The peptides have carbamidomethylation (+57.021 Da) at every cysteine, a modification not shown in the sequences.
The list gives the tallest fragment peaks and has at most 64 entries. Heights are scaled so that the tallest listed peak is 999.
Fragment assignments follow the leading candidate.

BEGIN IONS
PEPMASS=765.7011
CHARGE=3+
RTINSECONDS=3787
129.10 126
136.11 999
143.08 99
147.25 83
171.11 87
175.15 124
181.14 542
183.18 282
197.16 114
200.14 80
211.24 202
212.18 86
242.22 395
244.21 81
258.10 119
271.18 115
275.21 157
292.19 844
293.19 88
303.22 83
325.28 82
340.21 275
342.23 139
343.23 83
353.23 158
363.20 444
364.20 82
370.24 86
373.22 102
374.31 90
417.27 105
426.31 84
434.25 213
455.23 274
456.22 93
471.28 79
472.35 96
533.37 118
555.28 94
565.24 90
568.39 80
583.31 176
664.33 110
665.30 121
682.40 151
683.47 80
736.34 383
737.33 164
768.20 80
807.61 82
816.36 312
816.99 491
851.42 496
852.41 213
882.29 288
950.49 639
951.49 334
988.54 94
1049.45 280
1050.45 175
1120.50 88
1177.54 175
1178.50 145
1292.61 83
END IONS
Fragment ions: {"Y immonium": 136.11, "y1": 175.15, "b2": 292.19, "y2": 303.22, "b3": 363.20, "b3 isotope": 364.20, "y8^2+": 426.31, "b4": 434.25, "b5": 533.37, "y5": 568.39, "b6": 664.33, "y6": 665.30, "y7": 736.34, "y7 isotope": 737.33, "y15^2+": 768.20, "y16^2+ or b16^2+": 816.36, "y8": 851.42, "y8 isotope": 852.41, "y17^2+": 882.29, "y9": 950.49, "y9 isotope": 951.49, "y10": 1049.45, "y10 isotope": 1050.45, "y11": 1120.50, "y12": 1177.54, "y12 isotope": 1178.50, "y13": 1292.61}
Top candidate: YQAAVMPLEDGAVVDAN[-17.0265]GHAQR
Assignment confidence: 70%
Measured neutral mass: 2294.081 Da

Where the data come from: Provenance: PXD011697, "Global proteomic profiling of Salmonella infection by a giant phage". The analysed material came from Salmonella phage SPN3US. The peptides come from proteins digested with trypsin. MS instrument: Orbitrap Fusion Lumos. Fragment masses are of low resolution, good to about 0.5 m/z.